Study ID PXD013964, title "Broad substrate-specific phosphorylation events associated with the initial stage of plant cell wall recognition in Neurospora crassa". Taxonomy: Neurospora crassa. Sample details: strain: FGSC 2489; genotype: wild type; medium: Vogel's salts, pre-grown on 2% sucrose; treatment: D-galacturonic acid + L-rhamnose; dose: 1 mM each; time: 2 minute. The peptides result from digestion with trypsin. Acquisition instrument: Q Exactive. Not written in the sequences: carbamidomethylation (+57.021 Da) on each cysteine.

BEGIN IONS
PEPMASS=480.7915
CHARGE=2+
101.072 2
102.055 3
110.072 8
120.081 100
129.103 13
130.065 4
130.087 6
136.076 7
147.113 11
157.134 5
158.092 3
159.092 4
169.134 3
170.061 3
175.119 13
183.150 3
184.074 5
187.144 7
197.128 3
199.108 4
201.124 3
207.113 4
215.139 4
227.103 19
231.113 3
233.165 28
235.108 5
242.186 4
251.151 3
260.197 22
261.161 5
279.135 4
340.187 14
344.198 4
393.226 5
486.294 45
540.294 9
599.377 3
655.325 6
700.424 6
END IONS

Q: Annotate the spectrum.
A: [(147.113, "y1 +K"), (260.197, "y2 +L"), (486.294, "y4 +PE"), (599.377, "y5 +I"), (700.424, "y6 +T"), (261.161, "b2 +FL"), (129.103, "y1-H2O"), (130.087, "y1-NH3"), (242.186, "y2-H2O"), (344.198, "b3-H2O"), (233.165, "a2"), (187.144, "internal LT-CO"), (197.128, "internal LT-H2O"), (199.108, "internal PE-CO"), (215.139, "internal LT"), (227.103, "internal PE"), (340.187, "internal IPE"), (102.055, "E immonium"), (120.081, "F immonium")]

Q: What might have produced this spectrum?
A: FLTIPELK 99%

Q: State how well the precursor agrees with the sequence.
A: Theoretical m/z = 480.7919, thus error = -0.8 ppm.

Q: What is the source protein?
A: WD repeat protein (NCU03961, Q7RZA7), residues 393 to 400.

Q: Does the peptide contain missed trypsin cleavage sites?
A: No missed sites.

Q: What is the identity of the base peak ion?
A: That's F immonium at m/z 120.081, in other words the immonium ion of phenylalanine.